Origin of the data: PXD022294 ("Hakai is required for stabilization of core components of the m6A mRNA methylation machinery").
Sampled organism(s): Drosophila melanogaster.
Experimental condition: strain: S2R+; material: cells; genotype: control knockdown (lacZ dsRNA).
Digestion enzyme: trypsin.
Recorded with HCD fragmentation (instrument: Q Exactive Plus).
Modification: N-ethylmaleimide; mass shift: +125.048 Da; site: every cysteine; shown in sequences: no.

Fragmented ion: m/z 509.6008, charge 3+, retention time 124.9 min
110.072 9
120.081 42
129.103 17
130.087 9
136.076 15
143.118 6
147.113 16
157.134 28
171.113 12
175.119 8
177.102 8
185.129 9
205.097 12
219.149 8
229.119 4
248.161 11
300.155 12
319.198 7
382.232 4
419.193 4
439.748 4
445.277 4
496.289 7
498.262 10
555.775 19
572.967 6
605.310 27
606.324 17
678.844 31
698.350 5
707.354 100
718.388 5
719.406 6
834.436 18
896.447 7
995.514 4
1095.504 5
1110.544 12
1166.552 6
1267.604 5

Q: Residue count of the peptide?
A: 13 residues.

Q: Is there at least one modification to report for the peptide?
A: No reportable modification.

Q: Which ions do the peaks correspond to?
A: [(147.113, "y1"), (248.161, "y2"), (319.198, "y3"), (896.447, "y7"), (995.514, "y8"), (498.262, "y8 2+"), (1110.544, "y9"), (555.775, "y9 2+"), (605.310, "y10 2+"), (678.844, "y11 2+"), (707.354, "y12 2+"), (171.113, "b2"), (129.103, "y1-H2O"), (130.087, "y1-NH3"), (698.350, "y12-H2O 2+"), (143.118, "a2"), (177.102, "GF-CO internal"), (205.097, "GF internal"), (419.193, "GFVD internal"), (120.081, "imm F"), (136.076, "imm Y")]

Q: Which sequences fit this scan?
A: IGFVDVYREEATK, 99%

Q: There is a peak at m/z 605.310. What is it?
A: Ion y10 2+ is the peak at m/z 605.310: the last 10 residues (VDVYREEATK), charge 2+.

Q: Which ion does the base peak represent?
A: m/z 707.354 corresponds to y12 2+, i.e. the last 12 residues (GFVDVYREEATK), charge 2+.

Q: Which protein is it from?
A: protein O-GlcNAcase (Oga, Q9VDC9), residues 999 to 1011.